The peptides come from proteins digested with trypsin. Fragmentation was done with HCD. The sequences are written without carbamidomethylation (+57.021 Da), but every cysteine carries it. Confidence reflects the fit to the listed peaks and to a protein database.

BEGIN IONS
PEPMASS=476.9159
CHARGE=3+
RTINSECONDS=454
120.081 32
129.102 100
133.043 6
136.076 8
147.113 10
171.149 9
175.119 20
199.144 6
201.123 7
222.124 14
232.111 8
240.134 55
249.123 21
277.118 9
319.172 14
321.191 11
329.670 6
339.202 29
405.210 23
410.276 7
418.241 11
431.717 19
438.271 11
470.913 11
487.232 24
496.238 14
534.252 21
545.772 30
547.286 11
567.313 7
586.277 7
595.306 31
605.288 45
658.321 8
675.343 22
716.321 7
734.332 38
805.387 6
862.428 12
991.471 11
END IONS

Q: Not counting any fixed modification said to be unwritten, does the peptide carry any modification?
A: Yes. Reportable: cyclisation to pyroglutamate on the N-terminus.

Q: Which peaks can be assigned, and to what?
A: 175.119 (y(1) +R) | 405.210 (y(3) +TE) | 534.252 (y(4) +E) | 605.288 (y(5) +A) | 734.332 (y(6) +E) | 862.428 (y(7) +K) | 431.717 (y(7)(2+)) | 991.471 (y(8) +E) | 496.238 (y(8)(2+)) | 545.772 (y(9)(2+) +V) | 595.306 (y(10)(2+) +V) | 240.134 (b(2) +(-17.03)-QK) | 339.202 (b(3) +V) | 438.271 (b(4) +V) | 567.313 (b(5) +E) | 716.321 (y(6)-H2O) | 487.232 (y(8)-H2O(2+)) | 222.124 (b(2)-H2O) | 321.191 (b(3)-H2O) | 410.276 (a(4)) | 470.913 (p-H2O(3+)) | 171.149 (VV-CO internal) | 199.144 (VV internal)

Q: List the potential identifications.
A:
- (-17.03)-QKVVEKEAETER, probability 99%